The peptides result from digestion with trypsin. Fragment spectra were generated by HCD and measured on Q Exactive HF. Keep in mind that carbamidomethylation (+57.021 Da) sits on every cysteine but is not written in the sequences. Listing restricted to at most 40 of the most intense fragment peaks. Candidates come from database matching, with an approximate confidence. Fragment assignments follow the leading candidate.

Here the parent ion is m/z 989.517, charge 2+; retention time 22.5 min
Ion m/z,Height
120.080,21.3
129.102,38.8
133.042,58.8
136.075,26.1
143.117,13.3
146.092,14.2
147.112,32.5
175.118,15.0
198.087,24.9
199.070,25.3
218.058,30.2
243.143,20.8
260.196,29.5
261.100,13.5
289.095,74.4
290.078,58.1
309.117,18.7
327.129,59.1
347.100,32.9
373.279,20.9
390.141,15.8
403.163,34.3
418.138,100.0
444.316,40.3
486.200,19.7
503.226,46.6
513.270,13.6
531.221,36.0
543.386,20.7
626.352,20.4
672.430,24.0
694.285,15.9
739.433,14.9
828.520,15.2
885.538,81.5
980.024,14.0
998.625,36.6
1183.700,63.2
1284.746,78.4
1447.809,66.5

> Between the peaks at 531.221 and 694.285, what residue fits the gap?
Gap of 163.064 observed, consistent with residue mass 163.063 for tyrosine (Y).

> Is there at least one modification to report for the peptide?
No, nothing to report.

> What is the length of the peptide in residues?
Its length is 19 residues.

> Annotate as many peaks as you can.
147.112: y1 +K | 260.196: y2 +L | 373.279: y3 +L | 444.316: y4 +A | 543.386: y5 +V | 672.430: y6 +E | 828.520: y8 +GV | 885.538: y9 +G | 998.625: y10 +I | 1183.700: y12 +GQ | 1284.746: y13 +T | 1447.809: y14 +Y | 289.095: b3 +AGC | 418.138: b4 +E | 531.221: b5 +I | 694.285: b6 +Y | 129.102: y1-H2O | 261.100: a3 | 390.141: a4 | 503.226: a5 | 218.058: internal GC | 290.078: internal CE | 347.100: internal GCE | 403.163: internal CEI | 133.042: immonium C(cam) | 136.075: immonium Y

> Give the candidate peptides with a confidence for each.
1. AGCEIYTGQIGGVEVALLK (confidence 0.99)